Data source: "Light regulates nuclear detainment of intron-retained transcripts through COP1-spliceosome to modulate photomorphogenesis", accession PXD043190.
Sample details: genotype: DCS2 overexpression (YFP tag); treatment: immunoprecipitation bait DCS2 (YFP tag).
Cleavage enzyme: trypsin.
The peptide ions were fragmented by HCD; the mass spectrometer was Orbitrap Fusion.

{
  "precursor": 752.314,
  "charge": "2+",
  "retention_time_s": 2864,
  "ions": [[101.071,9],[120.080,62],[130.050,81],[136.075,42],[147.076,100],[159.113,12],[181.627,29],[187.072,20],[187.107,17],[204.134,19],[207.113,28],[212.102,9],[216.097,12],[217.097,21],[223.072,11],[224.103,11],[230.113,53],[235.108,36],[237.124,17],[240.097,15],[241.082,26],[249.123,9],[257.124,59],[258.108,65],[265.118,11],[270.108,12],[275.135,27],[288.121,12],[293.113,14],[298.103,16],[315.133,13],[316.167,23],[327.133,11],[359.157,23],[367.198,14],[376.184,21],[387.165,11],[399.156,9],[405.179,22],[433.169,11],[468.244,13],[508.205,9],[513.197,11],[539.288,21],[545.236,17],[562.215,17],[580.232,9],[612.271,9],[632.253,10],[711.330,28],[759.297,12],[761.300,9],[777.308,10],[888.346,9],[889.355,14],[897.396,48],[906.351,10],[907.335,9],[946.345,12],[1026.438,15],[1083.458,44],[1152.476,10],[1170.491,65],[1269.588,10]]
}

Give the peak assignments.
147.076 is y(1) +Q, 275.135 is y(2) +Q, 376.184 is y(3) +T, 187.072 is b(2) +EG, 288.121 is b(3) +T, 580.232 is b(5) +YE, 130.050 is y(1)-NH3, 257.124 is y(2)-H2O, 258.108 is y(2)-NH3, 359.157 is y(3)-NH3, 270.108 is b(3)-H2O, 433.169 is b(4)-H2O, 562.215 is b(5)-H2O, 777.308 is b(7)-H2O, 906.351 is b(8)-H2O, 907.335 is b(8)-NH3, 508.205 is int. TYEN, 101.071 is immonium Q, 120.080 is immonium F, 136.075 is immonium Y

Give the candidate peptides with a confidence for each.
1) EGTYENTEGFTQQ (near certain, 99%)

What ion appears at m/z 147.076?
The annotation at m/z 147.076 is y(1), which stands for the last residue (Q), charge 1+.

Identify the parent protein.
NADH dehydrogenase [ubiquinone] iron-sulfur protein 1, mitochondrial (EMB1467, Q9FGI6), residues 627 to 639; number of other genes with the same peptide: 5.

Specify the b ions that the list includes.
b2, b3 and b5.

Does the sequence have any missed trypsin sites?
No, none.